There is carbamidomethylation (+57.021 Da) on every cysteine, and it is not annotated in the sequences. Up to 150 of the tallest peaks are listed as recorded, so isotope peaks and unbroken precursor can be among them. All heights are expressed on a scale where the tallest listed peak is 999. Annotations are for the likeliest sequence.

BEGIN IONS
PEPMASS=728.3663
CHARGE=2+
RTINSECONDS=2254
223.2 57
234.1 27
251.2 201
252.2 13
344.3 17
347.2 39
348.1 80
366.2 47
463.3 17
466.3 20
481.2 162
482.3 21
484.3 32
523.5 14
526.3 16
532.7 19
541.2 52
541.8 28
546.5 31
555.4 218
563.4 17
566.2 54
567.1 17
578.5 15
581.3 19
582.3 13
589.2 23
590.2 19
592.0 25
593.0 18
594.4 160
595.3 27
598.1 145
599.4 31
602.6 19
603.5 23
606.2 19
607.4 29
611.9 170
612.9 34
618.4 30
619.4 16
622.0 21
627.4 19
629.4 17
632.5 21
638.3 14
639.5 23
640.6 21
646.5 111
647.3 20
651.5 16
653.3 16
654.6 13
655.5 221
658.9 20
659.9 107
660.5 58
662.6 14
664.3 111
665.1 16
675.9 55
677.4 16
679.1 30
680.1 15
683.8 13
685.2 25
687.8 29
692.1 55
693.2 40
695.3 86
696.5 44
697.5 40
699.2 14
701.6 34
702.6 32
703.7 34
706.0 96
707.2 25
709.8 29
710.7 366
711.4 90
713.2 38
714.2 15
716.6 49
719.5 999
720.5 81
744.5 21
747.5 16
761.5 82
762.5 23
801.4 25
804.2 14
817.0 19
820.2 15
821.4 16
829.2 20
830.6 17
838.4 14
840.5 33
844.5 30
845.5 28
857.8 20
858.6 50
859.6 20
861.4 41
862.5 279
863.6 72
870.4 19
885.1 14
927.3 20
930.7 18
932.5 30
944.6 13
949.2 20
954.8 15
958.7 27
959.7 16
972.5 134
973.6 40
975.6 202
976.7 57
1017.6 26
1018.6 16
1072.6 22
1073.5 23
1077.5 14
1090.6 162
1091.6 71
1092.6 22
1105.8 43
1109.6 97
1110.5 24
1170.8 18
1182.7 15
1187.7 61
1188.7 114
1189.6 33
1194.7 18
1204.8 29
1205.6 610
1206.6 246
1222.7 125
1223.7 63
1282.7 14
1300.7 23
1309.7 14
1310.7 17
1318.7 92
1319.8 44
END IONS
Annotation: y2+ +SK 234.1 | y3+ +L 347.2 | y4+ +H 484.3 | y6+ +YN 761.5 | y7+ +T 862.5 | y8+ +I 975.6 | y9+ +D 1090.6 | y10+ +D 1205.6 | y11+ +L 1318.7 | y11++ 659.9 | b2+ +HL 251.2 | b3+ +D 366.2 | b4+ +D 481.2 | b5+ +I 594.4 | b6+ +T 695.3 | b7+ +Y 858.6 | b8+ +N 972.5 | b9+ +H 1109.6 | b9++ 555.4 | b10+ +L 1222.7 | b10++ 611.9 | b11++ +S 655.5 | y4-H2O+ 466.3 | y6-NH3+ 744.5 | y7-H2O+ 844.5 | y9-H2O+ 1072.6 | y9-NH3+ 1073.5 | y10-H2O+ 1187.7 | y10-NH3+ 1188.7 | y11-H2O+ 1300.7 | b7-H2O+ 840.5 | a2+ 223.2 | prec-H2O++ 719.5 | b4+ iso1 482.3 | b5+ iso1 595.3 | y6+ iso1 762.5 | b7+ iso1 859.6 | y7+ iso1 863.6 | b8+ iso1 973.6 | y8+ iso1 976.7 | b9+ iso1 1110.5 | y10-NH3+ iso1 1189.6 | y10+ iso1 1206.6 | b10+ iso1 1223.7 | y11+ iso1 1319.8
Assignment: HLDDITYNHLSK, confident, 99%
Modifications: none
Molecular formula: C64H98N18O21
Monoisotopic mass: 1454.7154 Da
Intensity explained: 61%
Bond coverage: 11 of 11
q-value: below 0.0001
Source protein: Uncharacterized protein (NWMN_1381, A0A0H3KGK7)
Neutral mass: 1454.718 Da

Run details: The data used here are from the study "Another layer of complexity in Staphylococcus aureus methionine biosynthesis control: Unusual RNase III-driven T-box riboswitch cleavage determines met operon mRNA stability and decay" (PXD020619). Sample species: Staphylococcus aureus subsp. aureus str. Newman. Recorded for this sample: strain: Newman; material: cells; medium: chemically defined medium without methionine; treatment: methionine addition after methionine deprivation; dose: 10 mM methionine; time: 240 min after methionine addition; method: Orbitrap Elite, label-free. Digestion enzyme: trypsin. Fragmentation was done with CID. Fragment masses are of low resolution, good to about 0.5 m/z.